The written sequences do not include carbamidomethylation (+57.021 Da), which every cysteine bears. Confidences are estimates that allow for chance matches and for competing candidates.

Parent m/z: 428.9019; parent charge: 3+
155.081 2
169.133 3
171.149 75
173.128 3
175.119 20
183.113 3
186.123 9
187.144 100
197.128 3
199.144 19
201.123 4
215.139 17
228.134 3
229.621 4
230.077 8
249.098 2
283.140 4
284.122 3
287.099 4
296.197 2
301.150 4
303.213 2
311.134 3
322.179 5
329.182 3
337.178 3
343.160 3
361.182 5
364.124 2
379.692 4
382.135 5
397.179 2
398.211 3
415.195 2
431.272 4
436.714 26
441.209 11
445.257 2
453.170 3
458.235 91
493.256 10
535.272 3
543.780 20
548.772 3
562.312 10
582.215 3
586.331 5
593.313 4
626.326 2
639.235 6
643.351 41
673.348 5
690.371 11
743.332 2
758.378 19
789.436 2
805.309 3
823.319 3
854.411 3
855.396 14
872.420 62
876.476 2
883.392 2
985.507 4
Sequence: VVTINDGKPGER (secure, 99%)
Modifications: none; Chemical formula: C54H93N17O19; Monoisotopic mass: 1283.6834 Da; Error: +0.4 ppm; Bonds covered: 10 of 11; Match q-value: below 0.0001; Taxon: Ruegeria pomeroyi; Neutral mass: 1283.684 Da
Peak identities:
155.081 2 PG internal
169.133 3 unassigned
171.149 75 a2
173.128 3 VT-CO internal
175.119 20 y1
183.113 3 VT-H2O internal
186.123 9 GK internal
187.144 100 TI-CO internal
197.128 3 TI-H2O internal
199.144 19 b2
201.123 4 VT internal
215.139 17 TI internal
228.134 3 IN internal
229.621 4 y4++
230.077 8 ND internal
249.098 2 unassigned
283.140 4 unassigned
284.122 3 PGE internal
287.099 4 NDG internal
296.197 2 unassigned
301.150 4 DGK internal
303.213 2 unassigned
311.134 3 unassigned
322.179 5 y6++
329.182 3 TIN internal
337.178 3 unassigned
343.160 3 IND internal
361.182 5 y3
364.124 2 unassigned
379.692 4 y7++
382.135 5 unassigned
397.179 2 unassigned
398.211 3 unassigned
415.195 2 NDGK internal
431.272 4 unassigned
436.714 26 y8++
441.209 11 y4-NH3
445.257 2 unassigned
453.170 3 unassigned
458.235 91 y4
493.256 10 y9++
535.272 3 y10-NH3++
543.780 20 y10++
548.772 3 unassigned
562.312 10 unassigned
582.215 3 unassigned
586.331 5 y5
593.313 4 y11++
626.326 2 y6-NH3
639.235 6 unassigned
643.351 41 y6
673.348 5 unassigned
690.371 11 unassigned
743.332 2 unassigned
758.378 19 y7
789.436 2 unassigned
805.309 3 unassigned
823.319 3 unassigned
854.411 3 y8-H2O
855.396 14 y8-NH3
872.420 62 y8
876.476 2 unassigned
883.392 2 unassigned
985.507 4 y9
Likely interfering peptide: VDEHAEGPSVQMQKR/4 at m/z 428.46, with 303.213: y2, 431.272: y3, 562.312: y4, 690.371: y5, 789.436: y6, 876.476: y7

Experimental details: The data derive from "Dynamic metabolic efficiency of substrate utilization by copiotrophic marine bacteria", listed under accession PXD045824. The study's record names Alteromonas macleodii and Ruegeria pomeroyi DSS-3. The sample: strain: DSS-3; material: cells; medium: glucose + acetate. Proteolysis: trypsin. Acquired on Orbitrap Fusion.